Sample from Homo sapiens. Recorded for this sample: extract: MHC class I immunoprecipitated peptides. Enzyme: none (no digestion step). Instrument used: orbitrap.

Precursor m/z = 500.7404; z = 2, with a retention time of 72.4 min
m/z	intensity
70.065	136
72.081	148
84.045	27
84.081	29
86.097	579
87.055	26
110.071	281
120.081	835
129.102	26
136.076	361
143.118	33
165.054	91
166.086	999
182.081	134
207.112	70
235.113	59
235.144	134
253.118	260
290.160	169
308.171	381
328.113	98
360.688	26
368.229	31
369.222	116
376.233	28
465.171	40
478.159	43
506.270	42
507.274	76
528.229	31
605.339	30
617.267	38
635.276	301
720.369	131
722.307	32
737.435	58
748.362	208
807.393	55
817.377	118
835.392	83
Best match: GIHPDDLSF
Estimated probability: 98%
Competing matches: none close
Mods: none | Formula: C45H65N11O15 | Precursor mass error: +0.1 ppm | Bonds covered: 4 of 8 | Protein: Tyrosine-protein kinase Lyn (LYN, P07948) | Observed mass: 999.466 Da | Order not fixed by the main ion series: G1-H3, P4-D6
Labelled peaks: y1 at 166.086, Imm-F at 120.081, Imm-L/I at 86.097, b3 at 308.171, b6 at 635.276, Imm-H at 110.071, y2 at 253.118, b7 at 748.362, b3-H2O at 290.160, Imm-P at 70.065, a7 at 720.369, b8-H2O at 817.377, internal-PDD at 328.113, b8 at 835.392, a8 at 807.393, internal-HPDD at 465.171, b6-H2O at 617.267, a2 at 143.118, internal-PDDLS at 528.229